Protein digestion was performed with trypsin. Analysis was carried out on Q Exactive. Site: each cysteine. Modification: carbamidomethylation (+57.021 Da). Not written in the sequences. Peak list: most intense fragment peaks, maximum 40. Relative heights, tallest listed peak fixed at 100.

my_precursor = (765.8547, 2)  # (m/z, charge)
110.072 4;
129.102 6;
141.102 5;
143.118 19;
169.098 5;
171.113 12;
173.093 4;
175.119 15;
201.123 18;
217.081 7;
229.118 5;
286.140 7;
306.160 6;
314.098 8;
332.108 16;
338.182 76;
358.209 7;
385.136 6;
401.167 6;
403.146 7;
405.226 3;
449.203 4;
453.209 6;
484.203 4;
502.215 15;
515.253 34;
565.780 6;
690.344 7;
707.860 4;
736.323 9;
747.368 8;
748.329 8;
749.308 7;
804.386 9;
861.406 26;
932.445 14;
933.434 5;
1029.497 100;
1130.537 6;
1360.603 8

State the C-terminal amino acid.
The residue is arginine (R).

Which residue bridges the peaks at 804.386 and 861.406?
Taking the difference yields 57.020, in agreement with glycine (G), residue mass 57.021.

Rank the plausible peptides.
AVDDTPAGGGPGMVMR
ID confidence: 0.99
Alternatives: none close

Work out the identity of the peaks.
141.102 = PA-CO internal, 143.118 = a2, 169.098 = PA internal, 171.113 = b2, 175.119 = y1, 217.081 = DT internal, 286.140 = b3, 306.160 = y2, 314.098 = DDT-H2O internal, 332.108 = DDT internal, 401.167 = b4, 405.226 = y3, 484.203 = b5-H2O, 502.215 = b5, 515.253 = y11^2, 565.780 = y12^2, 690.344 = y6, 747.368 = y7, 804.386 = y8, 861.406 = y9, 932.445 = y10, 1029.497 = y11, 1130.537 = y12, 1360.603 = y14